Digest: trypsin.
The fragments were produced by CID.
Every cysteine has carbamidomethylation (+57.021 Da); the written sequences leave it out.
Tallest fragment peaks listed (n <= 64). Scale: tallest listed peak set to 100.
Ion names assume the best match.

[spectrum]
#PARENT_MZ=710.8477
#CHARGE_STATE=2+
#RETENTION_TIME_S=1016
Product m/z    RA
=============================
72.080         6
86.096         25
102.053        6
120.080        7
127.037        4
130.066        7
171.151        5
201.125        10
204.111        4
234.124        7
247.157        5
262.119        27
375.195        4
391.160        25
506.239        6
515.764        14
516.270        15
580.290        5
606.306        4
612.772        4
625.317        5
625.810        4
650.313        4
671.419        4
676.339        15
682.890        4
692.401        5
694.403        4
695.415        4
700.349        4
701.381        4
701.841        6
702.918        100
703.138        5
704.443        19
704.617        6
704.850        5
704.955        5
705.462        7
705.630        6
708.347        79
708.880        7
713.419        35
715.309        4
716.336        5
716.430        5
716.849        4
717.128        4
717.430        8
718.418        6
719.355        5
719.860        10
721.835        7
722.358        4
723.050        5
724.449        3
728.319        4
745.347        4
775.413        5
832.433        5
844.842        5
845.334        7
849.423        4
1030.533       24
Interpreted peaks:
mz,ion
72.080,imm(V)
102.053,imm(E)
120.080,imm(F)
234.124,a2
262.119,b2
375.195,y3
391.160,b3
506.239,y4
515.764,y10++
516.270,y10++ M+1
580.290,y11++
676.339,y6
701.841,precursor-H2O++
728.319,b7-NH3
745.347,b7
775.413,y7
832.433,y8
1030.533,y10
Suggested sequence: FNEPTGVAVMEAR, high
Modified residues: none
Formula: C61H97N17O20S
Precursor mass error: -0.6 ppm
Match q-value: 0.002
Measured neutral mass: 1419.681 Da
Termini: one end was not made by the enzyme